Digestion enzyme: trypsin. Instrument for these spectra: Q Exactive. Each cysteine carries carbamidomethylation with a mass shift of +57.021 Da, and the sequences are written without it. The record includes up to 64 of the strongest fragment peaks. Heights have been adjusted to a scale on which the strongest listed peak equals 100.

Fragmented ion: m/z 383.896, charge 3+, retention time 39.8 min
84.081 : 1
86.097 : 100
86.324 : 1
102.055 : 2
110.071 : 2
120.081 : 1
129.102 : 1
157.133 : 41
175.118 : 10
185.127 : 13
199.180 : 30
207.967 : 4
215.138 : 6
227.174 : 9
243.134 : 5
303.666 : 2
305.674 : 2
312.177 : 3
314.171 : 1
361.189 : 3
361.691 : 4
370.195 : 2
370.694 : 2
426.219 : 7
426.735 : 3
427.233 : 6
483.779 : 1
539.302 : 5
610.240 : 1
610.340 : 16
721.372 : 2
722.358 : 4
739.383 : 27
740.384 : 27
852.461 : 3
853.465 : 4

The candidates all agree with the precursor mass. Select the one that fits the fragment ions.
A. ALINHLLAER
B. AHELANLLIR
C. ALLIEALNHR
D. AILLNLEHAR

The answer is ALLIEALNHR, option C.

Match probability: 99%
Peak annotations:
* 86.097 = immonium L/I
* 157.133 = a2
* 199.180 = int LL-CO
* 739.383 = y6
* 610.340 = y5
* 185.127 = b2
* 175.118 = y1
* 227.174 = int LL
* 426.219 = y3
* 215.138 = int IE-CO
* 243.134 = int IE
* 539.302 = y4
* 722.358 = y6-NH3
* 312.177 = y2
* 361.189 = y6-H2O^2+
* 426.735 = y7^2+
* 852.461 = y7
* 721.372 = y6-H2O
* 305.674 = y5^2+
* 102.055 = immonium E
* 110.071 = immonium H
* 370.195 = y6^2+
* 314.171 = int IEA